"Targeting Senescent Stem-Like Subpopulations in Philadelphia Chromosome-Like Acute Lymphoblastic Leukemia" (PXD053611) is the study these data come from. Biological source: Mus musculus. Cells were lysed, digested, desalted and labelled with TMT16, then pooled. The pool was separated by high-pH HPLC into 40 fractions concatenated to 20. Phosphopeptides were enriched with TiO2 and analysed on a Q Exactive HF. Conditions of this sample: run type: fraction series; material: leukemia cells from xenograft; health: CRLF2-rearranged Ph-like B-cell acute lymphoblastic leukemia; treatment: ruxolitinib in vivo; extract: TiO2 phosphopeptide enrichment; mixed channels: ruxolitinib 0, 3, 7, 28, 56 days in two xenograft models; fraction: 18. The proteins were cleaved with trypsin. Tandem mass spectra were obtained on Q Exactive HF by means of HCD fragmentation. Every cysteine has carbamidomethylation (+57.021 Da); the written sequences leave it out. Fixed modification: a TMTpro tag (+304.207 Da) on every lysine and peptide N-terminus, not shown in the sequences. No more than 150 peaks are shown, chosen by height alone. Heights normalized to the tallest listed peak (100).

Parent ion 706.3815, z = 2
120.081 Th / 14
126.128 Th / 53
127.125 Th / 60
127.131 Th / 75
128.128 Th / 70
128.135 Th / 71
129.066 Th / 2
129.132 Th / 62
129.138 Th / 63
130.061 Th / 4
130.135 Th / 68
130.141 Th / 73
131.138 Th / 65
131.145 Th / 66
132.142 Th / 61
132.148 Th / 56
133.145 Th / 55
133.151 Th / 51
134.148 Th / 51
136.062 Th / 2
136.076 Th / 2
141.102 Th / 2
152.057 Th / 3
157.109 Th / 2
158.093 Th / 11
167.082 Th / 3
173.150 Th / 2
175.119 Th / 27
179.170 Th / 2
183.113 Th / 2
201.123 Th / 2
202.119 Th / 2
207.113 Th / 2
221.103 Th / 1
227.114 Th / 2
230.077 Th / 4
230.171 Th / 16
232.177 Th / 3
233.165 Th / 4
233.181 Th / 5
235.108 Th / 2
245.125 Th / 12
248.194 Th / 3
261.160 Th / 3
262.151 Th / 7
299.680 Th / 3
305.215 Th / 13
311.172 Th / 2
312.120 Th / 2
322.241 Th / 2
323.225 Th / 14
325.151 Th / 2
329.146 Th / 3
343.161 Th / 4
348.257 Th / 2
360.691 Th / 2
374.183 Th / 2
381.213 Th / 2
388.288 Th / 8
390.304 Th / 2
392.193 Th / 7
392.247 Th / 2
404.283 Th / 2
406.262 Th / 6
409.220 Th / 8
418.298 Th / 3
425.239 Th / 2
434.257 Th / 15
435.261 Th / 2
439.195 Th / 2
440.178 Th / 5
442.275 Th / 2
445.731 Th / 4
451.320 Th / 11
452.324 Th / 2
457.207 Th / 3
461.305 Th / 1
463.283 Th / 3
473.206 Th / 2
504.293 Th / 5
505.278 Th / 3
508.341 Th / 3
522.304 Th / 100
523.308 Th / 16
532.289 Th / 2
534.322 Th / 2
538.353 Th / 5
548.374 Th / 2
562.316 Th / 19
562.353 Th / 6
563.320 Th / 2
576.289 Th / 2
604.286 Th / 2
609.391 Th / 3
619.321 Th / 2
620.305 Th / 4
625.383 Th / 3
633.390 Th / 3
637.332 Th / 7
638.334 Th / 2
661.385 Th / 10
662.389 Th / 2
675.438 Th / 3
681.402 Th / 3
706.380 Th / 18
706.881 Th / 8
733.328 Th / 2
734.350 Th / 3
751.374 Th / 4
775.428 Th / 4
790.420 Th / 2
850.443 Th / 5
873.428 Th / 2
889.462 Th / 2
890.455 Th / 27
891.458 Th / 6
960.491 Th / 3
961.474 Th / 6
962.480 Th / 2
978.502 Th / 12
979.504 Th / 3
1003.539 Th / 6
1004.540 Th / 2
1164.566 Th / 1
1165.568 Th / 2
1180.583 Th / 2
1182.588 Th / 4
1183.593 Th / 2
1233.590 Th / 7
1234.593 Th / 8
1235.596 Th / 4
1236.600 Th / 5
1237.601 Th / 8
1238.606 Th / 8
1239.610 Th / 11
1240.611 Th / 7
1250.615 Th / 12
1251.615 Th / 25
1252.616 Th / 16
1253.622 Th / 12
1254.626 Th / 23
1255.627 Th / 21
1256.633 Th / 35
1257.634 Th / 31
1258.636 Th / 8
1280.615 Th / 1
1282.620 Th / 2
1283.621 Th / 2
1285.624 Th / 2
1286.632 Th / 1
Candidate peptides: {"EQVNDLFSR": "secure"}
PTMs: only the fixed ones
Formula: C55[13C]7H99N15[15N]2O20
Calculated monoisotopic mass: 1410.7428 Da
Mass error: +4.0 ppm
Explained intensity: 77%
Marked peaks:
* 120.081 = immonium F
* 126.128 = reporter
* 127.125 = reporter
* 127.131 = reporter
* 128.128 = reporter
* 128.135 = reporter
* 129.132 = reporter
* 129.138 = reporter
* 130.135 = reporter
* 130.141 = reporter
* 131.138 = reporter
* 131.145 = reporter
* 132.142 = reporter
* 132.148 = reporter
* 133.145 = reporter
* 133.151 = reporter
* 134.148 = reporter
* 157.109 = y1-H2O
* 158.093 = y1-NH3
* 175.119 = y1
* 207.113 = int FS-CO
* 230.077 = int ND
* 233.165 = int LF-CO
* 235.108 = int FS
* 245.125 = y2-NH3
* 261.160 = int LF
* 262.151 = y2
* 305.215 = tag ion
* 329.146 = int VND
* 343.161 = int NDL
* 392.193 = y3-NH3
* 406.262 = a1
* 409.220 = y3
* 434.257 = b1
* 435.261 = b1 isotope
* 457.207 = int QVND
* 504.293 = y4-H2O
* 505.278 = y4-NH3
* 522.304 = y4
* 523.308 = y4 isotope
* 534.322 = a2
* 562.316 = b2
* 563.320 = b2 isotope
* 619.321 = y5-H2O
* 620.305 = y5-NH3
* 633.390 = a3
* 637.332 = y5
* 638.334 = y5 isotope
* 661.385 = b3
* 662.389 = b3 isotope
* 706.380 = p++
* 706.881 = p++ isotope
* 734.350 = y6-NH3
* 751.374 = y6
* 775.428 = b4
* 850.443 = y7
* 873.428 = b5-NH3
* 890.455 = b5
* 891.458 = b5 isotope
* 960.491 = y8-H2O
* 961.474 = y8-NH3
* 962.480 = y8-NH3 isotope
* 978.502 = y8
* 979.504 = y8 isotope
* 1003.539 = b6
* 1004.540 = b6 isotope